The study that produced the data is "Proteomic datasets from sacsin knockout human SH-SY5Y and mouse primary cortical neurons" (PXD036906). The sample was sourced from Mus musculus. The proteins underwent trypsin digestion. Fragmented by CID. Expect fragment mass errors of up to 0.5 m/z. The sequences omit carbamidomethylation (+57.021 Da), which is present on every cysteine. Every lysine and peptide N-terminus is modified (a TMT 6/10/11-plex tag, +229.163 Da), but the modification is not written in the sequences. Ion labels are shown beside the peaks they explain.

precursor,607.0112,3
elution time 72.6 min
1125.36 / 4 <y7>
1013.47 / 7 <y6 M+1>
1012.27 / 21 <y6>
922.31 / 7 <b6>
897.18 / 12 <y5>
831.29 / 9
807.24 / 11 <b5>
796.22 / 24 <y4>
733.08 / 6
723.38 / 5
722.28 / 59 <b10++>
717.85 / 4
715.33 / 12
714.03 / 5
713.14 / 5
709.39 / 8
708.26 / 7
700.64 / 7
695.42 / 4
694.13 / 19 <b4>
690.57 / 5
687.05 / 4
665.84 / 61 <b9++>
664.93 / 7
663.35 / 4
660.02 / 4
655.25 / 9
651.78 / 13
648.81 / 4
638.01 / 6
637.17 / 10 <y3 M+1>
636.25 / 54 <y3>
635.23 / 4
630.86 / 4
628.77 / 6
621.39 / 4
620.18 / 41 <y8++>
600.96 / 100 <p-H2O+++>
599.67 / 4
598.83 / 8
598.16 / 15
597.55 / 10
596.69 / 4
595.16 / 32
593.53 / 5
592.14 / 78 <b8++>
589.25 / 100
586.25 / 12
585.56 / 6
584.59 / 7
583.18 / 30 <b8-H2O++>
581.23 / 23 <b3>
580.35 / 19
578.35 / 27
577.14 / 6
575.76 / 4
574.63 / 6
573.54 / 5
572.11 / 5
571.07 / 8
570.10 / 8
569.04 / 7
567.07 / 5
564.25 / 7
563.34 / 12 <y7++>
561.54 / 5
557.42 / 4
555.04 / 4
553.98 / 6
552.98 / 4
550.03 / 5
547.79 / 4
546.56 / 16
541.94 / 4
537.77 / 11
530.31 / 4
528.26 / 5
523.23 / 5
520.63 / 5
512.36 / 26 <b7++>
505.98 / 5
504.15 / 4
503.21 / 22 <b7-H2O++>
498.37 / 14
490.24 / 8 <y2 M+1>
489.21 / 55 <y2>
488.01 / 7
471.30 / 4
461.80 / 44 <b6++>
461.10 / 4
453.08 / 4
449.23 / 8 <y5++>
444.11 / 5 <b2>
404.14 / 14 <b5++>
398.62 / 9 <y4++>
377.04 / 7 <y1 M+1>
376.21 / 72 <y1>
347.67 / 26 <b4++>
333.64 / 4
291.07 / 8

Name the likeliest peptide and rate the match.
VDHIIDTCFLK
Reliability: 99%

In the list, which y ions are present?
y1, y2, y3, y4, y5, y6, y7 and y8.

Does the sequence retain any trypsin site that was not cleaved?
No.

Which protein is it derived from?
Cullin-4B (Cul4b, A2A432), residues 583 to 593.